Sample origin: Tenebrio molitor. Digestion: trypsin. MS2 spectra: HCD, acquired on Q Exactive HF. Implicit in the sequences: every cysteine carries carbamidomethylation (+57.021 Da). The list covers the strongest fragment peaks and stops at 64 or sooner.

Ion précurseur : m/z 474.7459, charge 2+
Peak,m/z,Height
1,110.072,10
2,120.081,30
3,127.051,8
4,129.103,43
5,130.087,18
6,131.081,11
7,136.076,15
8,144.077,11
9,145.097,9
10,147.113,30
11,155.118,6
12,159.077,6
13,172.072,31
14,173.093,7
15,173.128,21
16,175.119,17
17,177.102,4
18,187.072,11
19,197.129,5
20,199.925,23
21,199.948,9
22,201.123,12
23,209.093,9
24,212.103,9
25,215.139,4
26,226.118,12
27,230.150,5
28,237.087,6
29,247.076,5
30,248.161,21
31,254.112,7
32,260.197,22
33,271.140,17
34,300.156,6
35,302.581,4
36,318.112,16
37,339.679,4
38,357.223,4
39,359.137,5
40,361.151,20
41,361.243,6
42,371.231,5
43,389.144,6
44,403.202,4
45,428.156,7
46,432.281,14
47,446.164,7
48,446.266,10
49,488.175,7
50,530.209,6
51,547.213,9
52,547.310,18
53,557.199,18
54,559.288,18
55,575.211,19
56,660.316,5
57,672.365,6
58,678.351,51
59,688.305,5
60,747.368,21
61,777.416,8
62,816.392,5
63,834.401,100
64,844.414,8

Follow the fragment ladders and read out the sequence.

At charge 2+, a precursor m/z of 474.7459 gives a neutral mass of 947.477 Da.

Starting from water plus a proton (19.018), the y series reads from the C-terminus:
y1 147.113: +128.095 = K
y2 248.161: +101.048 = T
y3 361.243: +113.082 = L/I
y4 432.281: +71.038 = A
y5 547.310: +115.029 = D
y6 678.351: +131.041 = M
y7 777.416: +99.065 = V
Last y ion to MH+: 171.07 = a gap consistent with G + N

Start at 1.007 (a proton) and follow the b series from the N-terminus:
b2 172.072: +171.065 = a gap consistent with G + N
b3 271.140: +99.068 = V

Reading, N- to C-terminus: [gap 171.065]VMDALTK (unresolved stretches are given as masses). Mass does not tell L from I, so L stands for either.

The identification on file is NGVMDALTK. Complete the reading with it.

171.065 = NG (calculated 171.064)
Peptide mass: 947.475 Da (calculated).

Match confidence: almost certain
What each peak is:
y6: 678.351
y1-H2O: 129.103
b2: 172.072
y1: 147.113
y2: 248.161
y1-NH3: 130.087
y5: 547.310
b3: 271.140
int. MDA: 318.112
y4: 432.281
a2: 144.077
y7: 777.416
b3-NH3: 254.112
y3: 361.243
int. DAL: 300.156
y2-H2O: 230.150
y6 2+: 339.679